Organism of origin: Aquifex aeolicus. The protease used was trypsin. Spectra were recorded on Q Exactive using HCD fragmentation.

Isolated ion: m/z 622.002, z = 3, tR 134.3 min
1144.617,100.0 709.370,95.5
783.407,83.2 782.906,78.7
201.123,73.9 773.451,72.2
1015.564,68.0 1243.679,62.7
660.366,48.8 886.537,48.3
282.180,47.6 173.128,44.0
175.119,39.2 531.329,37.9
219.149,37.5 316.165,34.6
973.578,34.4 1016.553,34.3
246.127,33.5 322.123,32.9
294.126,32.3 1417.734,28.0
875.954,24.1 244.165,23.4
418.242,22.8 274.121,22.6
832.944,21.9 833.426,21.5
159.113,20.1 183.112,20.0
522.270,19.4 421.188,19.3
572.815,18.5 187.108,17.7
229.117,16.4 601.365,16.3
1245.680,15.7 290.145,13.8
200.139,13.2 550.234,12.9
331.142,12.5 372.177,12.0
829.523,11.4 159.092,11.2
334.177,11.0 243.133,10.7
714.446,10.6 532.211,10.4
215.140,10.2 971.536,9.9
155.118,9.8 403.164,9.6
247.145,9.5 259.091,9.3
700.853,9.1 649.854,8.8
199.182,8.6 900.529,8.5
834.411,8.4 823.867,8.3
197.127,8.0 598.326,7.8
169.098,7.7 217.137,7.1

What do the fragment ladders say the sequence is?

The precursor at m/z 622.002 with charge 3+ has a neutral mass of 1862.984 Da.

y ions: C-terminus first, starting mass water plus a proton (19.018):
y1 175.119: +156.101 = R
y2 290.145: +115.026 = D
y3 418.242: +128.097 = K
y4 531.329: +113.087 = L/I
y5 660.366: +129.037 = E
y6 773.451: +113.085 = L/I
y7 886.537: +113.086 = L/I
y9 1144.617: +258.080 = a mass that would fit E + E
y10 1243.679: +99.062 = V
y ion 1417.734: +174.055 = a mass that would fit S + S
From the final y ion to the full peptide (MH+): 446.26 = residues left unassigned

What the steps support is <gap 446.26><gap 174.055>V<gap 258.080>LLELKDR; they leave the rest open. Any L could be I.

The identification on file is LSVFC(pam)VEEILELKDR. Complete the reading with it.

446.26: LSVF, 446.253 by calculation
174.055: C(pam), 174.046 by calculation
258.080: EE, 258.085 by calculation
Peptide mass: 1862.981 Da (calculated).

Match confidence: 90%
Identified fragments:
internal SV-CO: 159.113
internal SV-H2O: 169.098
a_2: 173.128
y_1: 175.119
b_2-H2O: 183.112
internal SV: 187.108
b_2: 201.123
internal EI-CO: 215.140
internal VF-CO: 219.149
internal VE: 229.117
internal EI: 243.133
internal C(pam)V-CO: 246.127
internal VF: 247.145
internal EE: 259.091
internal C(pam)V: 274.121
b_3-H2O: 282.180
y_2: 290.145
internal FC(pam)-CO: 294.126
internal SVF-H2O: 316.165
internal FC(pam): 322.123
internal SVF: 334.177
internal EEI: 372.177
internal C(pam)VE: 403.164
y_3: 418.242
internal VFC(pam): 421.188
y_12+++: 522.270
y_4: 531.329
internal FC(pam)VE: 550.234
y_9++: 572.815
y_5: 660.366
y_11-NH3++: 700.853
y_11++: 709.370
y_6: 773.451
y_12++: 782.906
y_12++ isotope: 783.407
y_14++: 875.954
y_7: 886.537
y_9: 1144.617
y_10: 1243.679
y_11: 1417.734